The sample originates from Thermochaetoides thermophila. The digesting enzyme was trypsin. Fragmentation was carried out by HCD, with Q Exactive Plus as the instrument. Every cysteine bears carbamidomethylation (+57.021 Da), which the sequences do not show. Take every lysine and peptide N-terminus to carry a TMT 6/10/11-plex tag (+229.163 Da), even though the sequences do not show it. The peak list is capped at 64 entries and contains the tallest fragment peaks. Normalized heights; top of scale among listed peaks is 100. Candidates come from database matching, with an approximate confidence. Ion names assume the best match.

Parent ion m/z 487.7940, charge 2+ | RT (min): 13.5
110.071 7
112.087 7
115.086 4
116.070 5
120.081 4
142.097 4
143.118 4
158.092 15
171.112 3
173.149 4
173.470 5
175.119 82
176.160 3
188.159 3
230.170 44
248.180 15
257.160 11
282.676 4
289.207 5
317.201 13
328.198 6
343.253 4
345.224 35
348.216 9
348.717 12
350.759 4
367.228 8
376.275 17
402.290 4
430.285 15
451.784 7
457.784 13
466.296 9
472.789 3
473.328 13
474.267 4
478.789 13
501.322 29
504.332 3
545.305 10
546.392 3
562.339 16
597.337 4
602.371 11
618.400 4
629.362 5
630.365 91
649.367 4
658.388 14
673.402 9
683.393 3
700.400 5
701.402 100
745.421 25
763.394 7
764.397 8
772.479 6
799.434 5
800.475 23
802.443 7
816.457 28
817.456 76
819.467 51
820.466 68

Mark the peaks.
112.087: R-NH3 immonium
143.118: internal AV-CO
158.092: y1-NH3
171.112: internal AV
175.119: y1
230.170: whole tag
257.160: y2-NH3
289.207: a1
317.201: b1
328.198: y3-NH3
345.224: y3
402.290: a2
430.285: b2
473.328: a3
474.267: y4
478.789: p-H2O++
501.322: b3
545.305: y5
602.371: a4
630.365: b4
658.388: y6
683.393: b5-H2O
701.402: b5
772.479: a6
800.475: b6

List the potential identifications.
#1 SLAEAVR (99%)